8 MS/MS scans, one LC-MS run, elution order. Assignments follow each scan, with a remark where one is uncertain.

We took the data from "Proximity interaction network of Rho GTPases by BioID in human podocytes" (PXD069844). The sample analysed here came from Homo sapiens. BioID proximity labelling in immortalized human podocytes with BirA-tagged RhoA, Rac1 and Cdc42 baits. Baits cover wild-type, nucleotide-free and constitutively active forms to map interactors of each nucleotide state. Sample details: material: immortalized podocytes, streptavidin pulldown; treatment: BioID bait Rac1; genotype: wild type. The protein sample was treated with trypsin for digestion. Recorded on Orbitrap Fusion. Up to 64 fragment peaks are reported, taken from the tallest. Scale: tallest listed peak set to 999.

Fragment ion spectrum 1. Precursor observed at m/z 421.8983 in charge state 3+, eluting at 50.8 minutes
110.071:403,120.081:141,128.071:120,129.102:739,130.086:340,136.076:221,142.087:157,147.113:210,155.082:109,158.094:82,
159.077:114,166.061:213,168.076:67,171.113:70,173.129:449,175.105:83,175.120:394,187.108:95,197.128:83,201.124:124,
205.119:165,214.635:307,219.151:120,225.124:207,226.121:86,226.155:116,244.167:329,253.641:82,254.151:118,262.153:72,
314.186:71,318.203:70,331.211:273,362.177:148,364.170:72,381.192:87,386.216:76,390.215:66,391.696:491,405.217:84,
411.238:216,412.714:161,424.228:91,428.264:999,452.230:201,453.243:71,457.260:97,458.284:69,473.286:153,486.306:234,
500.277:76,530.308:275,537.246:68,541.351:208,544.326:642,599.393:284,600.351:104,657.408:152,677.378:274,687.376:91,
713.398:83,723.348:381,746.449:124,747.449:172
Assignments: [(175.12, "y1"), (331.21, "y3"), (428.26, "y4"), (214.64, "y4^2+"), (541.35, "y5"), (713.40, "y7"), (381.19, "b3"), (452.23, "b4"), (723.35, "b7"), (362.18, "b7^2+"), (158.09, "y1-NH3"), (314.19, "y3-NH3"), (411.24, "y4-NH3"), (226.12, "b2-H2O"), (254.15, "internal PGV"), (110.07, "immonium H")]
Proposed peptide: K(cm)GHAVGDIPGVR 0.70
Measured neutral mass: 1262.673 Da

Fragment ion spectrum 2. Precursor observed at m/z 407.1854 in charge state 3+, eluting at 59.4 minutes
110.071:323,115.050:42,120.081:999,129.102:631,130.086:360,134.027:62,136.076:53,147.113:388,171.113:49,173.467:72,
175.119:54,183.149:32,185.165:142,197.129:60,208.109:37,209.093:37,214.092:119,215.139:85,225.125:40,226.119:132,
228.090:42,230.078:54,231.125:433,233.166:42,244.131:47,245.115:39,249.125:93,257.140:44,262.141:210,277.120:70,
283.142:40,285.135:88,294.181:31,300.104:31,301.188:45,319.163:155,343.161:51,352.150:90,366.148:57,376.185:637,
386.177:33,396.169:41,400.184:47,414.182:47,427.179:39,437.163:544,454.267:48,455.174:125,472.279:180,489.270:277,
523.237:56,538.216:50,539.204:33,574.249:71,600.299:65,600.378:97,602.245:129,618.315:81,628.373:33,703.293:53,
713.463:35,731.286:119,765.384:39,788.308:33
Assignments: [(147.11, "y1"), (262.14, "y2"), (319.16, "y3"), (376.19, "y4"), (489.27, "y5"), (618.32, "y6"), (765.38, "y7"), (455.17, "b3"), (228.09, "b3^2+"), (602.25, "b4"), (731.29, "b5"), (366.15, "b5^2+"), (129.10, "y1-H2O"), (130.09, "y1-NH3"), (244.13, "y2-H2O"), (245.12, "y2-NH3"), (600.30, "y6-H2O"), (300.10, "b2-H2O"), (437.16, "b3-H2O"), (427.18, "a3"), (574.25, "a4"), (703.29, "a5"), (115.05, "internal GG"), (171.11, "internal LG"), (230.08, "internal GGD"), (249.13, "internal FE-CO"), (257.14, "internal HF-CO"), (277.12, "internal FE"), (285.14, "internal HF"), (343.16, "internal LGGD"), (396.17, "internal HFE-H2O"), (414.18, "internal HFE"), (110.07, "immonium H"), (120.08, "immonium F")]
Proposed peptide: (fo)-C(cm)KHFELGGDK 0.90
Precursor error: +0.4 ppm; Measured neutral mass: 1218.534 Da

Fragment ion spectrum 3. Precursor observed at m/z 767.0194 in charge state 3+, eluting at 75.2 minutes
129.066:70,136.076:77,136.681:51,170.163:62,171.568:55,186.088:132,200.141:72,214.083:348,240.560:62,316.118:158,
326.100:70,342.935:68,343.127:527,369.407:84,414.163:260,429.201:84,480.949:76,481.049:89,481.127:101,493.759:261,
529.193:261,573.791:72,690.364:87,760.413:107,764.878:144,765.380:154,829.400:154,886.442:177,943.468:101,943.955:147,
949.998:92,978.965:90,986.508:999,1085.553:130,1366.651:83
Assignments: [(760.41, "y8"), (986.51, "y10"), (493.76, "y10^2+"), (764.88, "y16^2+"), (829.40, "y17^2+"), (943.47, "y19^2+"), (978.97, "y20^2+"), (214.08, "b2"), (343.13, "b3"), (414.16, "b4"), (529.19, "b5"), (326.10, "b3-NH3"), (186.09, "a2"), (129.07, "internal AG"), (316.12, "internal EAD"), (429.20, "internal EADL"), (765.38, "y16^2+ iso1")]
Proposed peptide: (fo)-GQEADLEAGGEEVPEANGSAGKR 0.40
Measured neutral mass: 2298.036 Da

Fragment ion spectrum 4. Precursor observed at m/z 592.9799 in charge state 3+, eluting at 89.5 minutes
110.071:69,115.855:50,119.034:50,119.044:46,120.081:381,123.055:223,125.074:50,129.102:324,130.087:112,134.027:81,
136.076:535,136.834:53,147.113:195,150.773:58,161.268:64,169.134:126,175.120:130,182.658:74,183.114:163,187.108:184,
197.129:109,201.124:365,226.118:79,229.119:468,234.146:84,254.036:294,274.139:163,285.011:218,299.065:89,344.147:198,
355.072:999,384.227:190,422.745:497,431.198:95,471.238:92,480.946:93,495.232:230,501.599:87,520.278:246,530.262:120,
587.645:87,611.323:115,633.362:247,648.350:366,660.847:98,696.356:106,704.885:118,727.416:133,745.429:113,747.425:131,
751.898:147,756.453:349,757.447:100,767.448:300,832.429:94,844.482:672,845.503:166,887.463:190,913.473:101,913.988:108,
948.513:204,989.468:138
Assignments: [(147.11, "y1"), (234.15, "y2"), (520.28, "y5"), (633.36, "y6"), (948.51, "y9"), (611.32, "y11^2+"), (832.43, "y15^2+"), (229.12, "b2"), (344.15, "b3"), (129.10, "y1-H2O"), (130.09, "y1-NH3"), (201.12, "a2")]
Proposed peptide: LDDLVSK(cm)SEVLGTQSK 0.75
Measured neutral mass: 1775.918 Da

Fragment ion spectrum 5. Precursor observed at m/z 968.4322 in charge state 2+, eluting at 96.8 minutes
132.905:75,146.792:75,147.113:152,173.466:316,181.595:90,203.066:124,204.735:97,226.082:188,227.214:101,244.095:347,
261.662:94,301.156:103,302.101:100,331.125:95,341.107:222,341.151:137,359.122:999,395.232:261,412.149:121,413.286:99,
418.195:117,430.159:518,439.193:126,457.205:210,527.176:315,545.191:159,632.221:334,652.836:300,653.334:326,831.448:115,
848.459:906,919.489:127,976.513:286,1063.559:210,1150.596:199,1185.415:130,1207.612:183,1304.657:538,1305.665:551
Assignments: [(147.11, "y1"), (395.23, "y3"), (848.46, "y7"), (919.49, "y8"), (976.51, "y9"), (1063.56, "y10"), (1150.60, "y11"), (1207.61, "y12"), (1304.66, "y13"), (652.84, "y13^2+"), (244.10, "b2"), (359.12, "b3"), (430.16, "b4"), (545.19, "b5"), (632.22, "b6"), (226.08, "b2-H2O"), (341.11, "b3-H2O"), (412.15, "b4-H2O"), (527.18, "b5-H2O"), (331.13, "a3"), (203.07, "internal DS"), (302.10, "internal DAD"), (341.15, "internal PEN"), (457.21, "internal PGSSGA"), (653.33, "y13^2+ iso1"), (1305.67, "y13 iso1")]
Proposed peptide: (fo)-SQDADSPGSSGAPENLTFK 0.85
Precursor error: +0.2 ppm; Protein match: Afadin (AFDN, P55196); Measured neutral mass: 1934.850 Da

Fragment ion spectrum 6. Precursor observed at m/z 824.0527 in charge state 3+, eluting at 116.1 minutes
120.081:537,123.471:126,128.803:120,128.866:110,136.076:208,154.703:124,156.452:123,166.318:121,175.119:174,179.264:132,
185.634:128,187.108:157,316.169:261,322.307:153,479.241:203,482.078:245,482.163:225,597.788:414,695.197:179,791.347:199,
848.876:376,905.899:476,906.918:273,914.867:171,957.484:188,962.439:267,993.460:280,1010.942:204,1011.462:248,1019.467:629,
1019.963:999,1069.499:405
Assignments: [(175.12, "y1"), (597.79, "y10^2+"), (791.35, "y14^2+"), (848.88, "y15^2+"), (905.90, "y16^2+"), (962.44, "y17^2+"), (1019.47, "y18^2+"), (187.11, "b2"), (1010.94, "y18-NH3^2+"), (316.17, "b3-H2O"), (120.08, "immonium F"), (1019.96, "y18^2+ iso1")]
Proposed peptide: VSFVNLNDQSGN(deam)GDRLC(cm)FNVGR 0.90
Precursor error: +0.8 ppm; Protein match: WD repeat-containing protein 20 (WDR20, Q8TBZ3); Measured neutral mass: 2469.136 Da

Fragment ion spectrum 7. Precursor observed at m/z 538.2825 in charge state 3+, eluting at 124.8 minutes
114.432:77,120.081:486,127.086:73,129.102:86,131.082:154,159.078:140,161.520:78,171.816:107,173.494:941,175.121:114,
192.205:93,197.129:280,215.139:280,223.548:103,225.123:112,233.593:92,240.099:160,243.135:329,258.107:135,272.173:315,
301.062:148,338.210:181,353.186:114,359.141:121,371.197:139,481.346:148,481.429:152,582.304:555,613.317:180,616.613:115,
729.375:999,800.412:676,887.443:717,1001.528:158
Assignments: [(175.12, "y1"), (272.17, "y2"), (582.30, "y5"), (729.38, "y6"), (800.41, "y7"), (887.44, "y8"), (243.14, "b2"), (613.32, "b5"), (225.12, "b2-H2O"), (338.21, "b3-H2O"), (215.14, "a2"), (131.08, "internal SA-CO"), (159.08, "internal SA"), (197.13, "internal VP"), (353.19, "internal LEQ-H2O"), (359.14, "internal FD(-h2o)N"), (371.20, "internal LEQ"), (120.08, "immonium F")]
Proposed peptide: ELLEQISAFD(-h2o)NVPR 0.85
Precursor error: -0.0 ppm; Protein match: Cell growth-regulating nucleolar protein (LYAR, Q9NX58); Measured neutral mass: 1611.826 Da

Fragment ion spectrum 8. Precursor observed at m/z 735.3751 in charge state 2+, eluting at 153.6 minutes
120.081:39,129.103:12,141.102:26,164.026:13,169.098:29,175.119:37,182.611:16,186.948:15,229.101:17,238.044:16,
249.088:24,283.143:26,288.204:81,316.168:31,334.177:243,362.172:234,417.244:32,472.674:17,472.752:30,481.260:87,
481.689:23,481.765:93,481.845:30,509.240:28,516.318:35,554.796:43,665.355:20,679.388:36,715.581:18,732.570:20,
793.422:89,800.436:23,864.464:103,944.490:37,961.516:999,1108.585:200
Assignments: [(175.12, "y1"), (288.20, "y2"), (417.24, "y3"), (516.32, "y4"), (679.39, "y5"), (793.42, "y6"), (864.46, "y7"), (961.52, "y8"), (481.26, "y8^2+"), (1108.59, "y9"), (554.80, "y9^2+"), (249.09, "b2"), (362.17, "b3"), (509.24, "b4"), (944.49, "y8-NH3"), (472.75, "y8-NH3^2+"), (334.18, "a3"), (141.10, "internal PA-CO"), (169.10, "internal PA"), (283.14, "internal PAN"), (316.17, "internal FPA"), (120.08, "immonium F"), (481.77, "y8^2+ iso1")]
Proposed peptide: (fo)-YGLFPANYVELR 0.85
Precursor error: +0.4 ppm; Protein match: Src substrate cortactin (CTTN, Q14247); Measured neutral mass: 1468.736 Da